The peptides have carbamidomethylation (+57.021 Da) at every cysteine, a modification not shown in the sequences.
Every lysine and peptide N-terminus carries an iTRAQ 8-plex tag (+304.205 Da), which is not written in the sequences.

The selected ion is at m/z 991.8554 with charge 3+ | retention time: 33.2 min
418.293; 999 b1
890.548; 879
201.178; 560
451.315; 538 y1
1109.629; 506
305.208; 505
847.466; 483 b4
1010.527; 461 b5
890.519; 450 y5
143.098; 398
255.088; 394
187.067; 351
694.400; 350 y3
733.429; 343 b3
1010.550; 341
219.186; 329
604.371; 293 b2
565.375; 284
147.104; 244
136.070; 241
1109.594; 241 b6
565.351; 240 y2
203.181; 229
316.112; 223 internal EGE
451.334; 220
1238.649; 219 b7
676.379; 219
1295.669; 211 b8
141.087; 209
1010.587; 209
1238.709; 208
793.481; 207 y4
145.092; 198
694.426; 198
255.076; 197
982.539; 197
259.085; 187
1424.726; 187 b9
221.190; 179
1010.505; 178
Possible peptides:
#1 IWENYVEGEEVSNGATPVENK via the M+1 peak: 0.40
#2 IWENYVEGEEVSN[+0.9840]GATPVENK: 0.40
#3 anything else: 0.20
Deamidation and a 13C precursor both add about 1 Da.
Precursor neutral mass: 2972.544 Da (M+1 peak)

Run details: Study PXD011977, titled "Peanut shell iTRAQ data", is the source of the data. Sampled organism(s): Arachis hypogaea. Experimental condition: run type: fraction series; material: shell; extract: high-pH reversed-phase peptide fraction; itraq channels: mixed treatment conditions. Enzyme used for proteolysis: trypsin. The mass spectrometer used for acquisition was TripleTOF 5600.